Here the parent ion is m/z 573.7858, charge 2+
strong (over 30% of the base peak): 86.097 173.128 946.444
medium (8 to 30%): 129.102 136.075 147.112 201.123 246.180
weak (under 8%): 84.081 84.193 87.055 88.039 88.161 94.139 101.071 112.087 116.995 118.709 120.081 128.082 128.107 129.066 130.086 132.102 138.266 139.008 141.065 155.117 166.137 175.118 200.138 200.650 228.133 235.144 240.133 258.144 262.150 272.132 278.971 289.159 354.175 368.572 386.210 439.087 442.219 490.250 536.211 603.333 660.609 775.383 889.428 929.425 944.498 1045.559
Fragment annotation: 147.112 y1 +K, 246.180 y2 +V, 490.250 y4 +ED, 603.333 y5 +L, 775.383 y7 +GD, 889.428 y8 +N, 946.444 y9 +G, 201.123 b2 +SL, 258.144 b3 +G, 129.102 y1-H2O, 130.086 y1-NH3, 929.425 y9-NH3, 240.133 b3-H2O, 354.175 b4-H2O, 173.128 a2, 84.081 K-NH3 immonium, 86.097 L/I immonium, 87.055 N immonium, 88.039 D immonium
Leading candidate: SLGNGDLEDVK
Assignment confidence: confident
Runners-up: -
PTMs: none | Calculated mass: 1145.5564 Da | Precursor error: +0.5 ppm | Bonds covered: 7 of 10 | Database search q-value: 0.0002 | Protein match: Glycine--tRNA ligase (glyQS, A0A1M5RV21) | Location: 161-171 | Organism: Flavobacterium johnsoniae | Residues whose order the peaks leave open: S1-L2, G5-D6, E8-D9

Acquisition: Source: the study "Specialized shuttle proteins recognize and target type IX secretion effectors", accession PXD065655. Source species: Flavobacterium johnsoniae. Recorded for this sample: strain: CJ1827 (streptomycin-resistant derivative of ATCC 17061); material: cell lysate; medium: Casitone Yeast Extract (CYE); extract: anti-GFP co-immunoprecipitation after DSSO cross-linking. Proteolysis was carried out with trypsin. Measured on Q Exactive Plus. Fragment m/z values are singly charged equivalents where a charge could be assigned, and as recorded otherwise.